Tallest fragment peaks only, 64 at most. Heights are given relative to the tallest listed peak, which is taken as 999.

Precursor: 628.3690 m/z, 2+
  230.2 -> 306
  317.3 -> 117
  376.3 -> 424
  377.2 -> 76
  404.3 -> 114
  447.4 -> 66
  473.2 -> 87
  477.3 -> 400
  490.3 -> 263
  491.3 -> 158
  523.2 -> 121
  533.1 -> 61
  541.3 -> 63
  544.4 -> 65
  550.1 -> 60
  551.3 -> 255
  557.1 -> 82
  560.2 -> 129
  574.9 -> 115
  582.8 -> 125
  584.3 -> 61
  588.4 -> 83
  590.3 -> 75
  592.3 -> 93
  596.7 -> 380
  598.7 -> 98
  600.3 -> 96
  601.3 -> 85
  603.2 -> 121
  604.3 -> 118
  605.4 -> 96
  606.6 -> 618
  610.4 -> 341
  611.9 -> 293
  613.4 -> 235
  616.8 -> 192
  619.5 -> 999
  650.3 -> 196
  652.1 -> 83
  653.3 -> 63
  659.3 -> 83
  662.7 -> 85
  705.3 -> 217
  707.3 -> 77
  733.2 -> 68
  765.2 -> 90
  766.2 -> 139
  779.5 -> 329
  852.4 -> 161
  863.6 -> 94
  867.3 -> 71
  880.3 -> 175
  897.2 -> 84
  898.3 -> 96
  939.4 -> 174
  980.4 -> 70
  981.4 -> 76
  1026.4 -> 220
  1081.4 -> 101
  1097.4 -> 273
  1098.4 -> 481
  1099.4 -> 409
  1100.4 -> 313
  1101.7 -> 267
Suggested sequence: [+229.1629]-SSFVETK[+229.1629]
Estimated confidence: confident
Competing matches: none in contention
PTMs: a TMT 6/10/11-plex tag on the N-terminus and a TMT 6/10/11-plex tag on K7
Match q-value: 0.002
Precursor neutral mass: 1254.723 Da
Cleavage: one end was not made by the enzyme
Fragment assignments:
ion	m/z
b1+	317.3
y1+ or a2+	376.3
b2+	404.3
y2+	477.3
a3+	523.2
b3-H2O+	533.1
b3+	551.3
y3-H2O+	588.4
y3+	606.6
precursor-H2O++	619.5
b4+	650.3
y4+	705.3
b5+	779.5
y5+	852.4
b6+	880.3
y6+	939.4

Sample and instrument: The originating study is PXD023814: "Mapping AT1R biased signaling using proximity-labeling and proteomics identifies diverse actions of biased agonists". Species sampled: Homo sapiens. Experimental condition: material: cells (streptavidin-enriched proximity-labeled proteins); genotype: doxycycline-inducible AT1R-APEX overexpression; extract: biotin-streptavidin enrichment; method: TMT multiplexed labeling, Orbitrap. Digestion protease: trypsin. Fragmentation was done with CID. Fragments were measured at unit resolution, so match them within 0.5 m/z.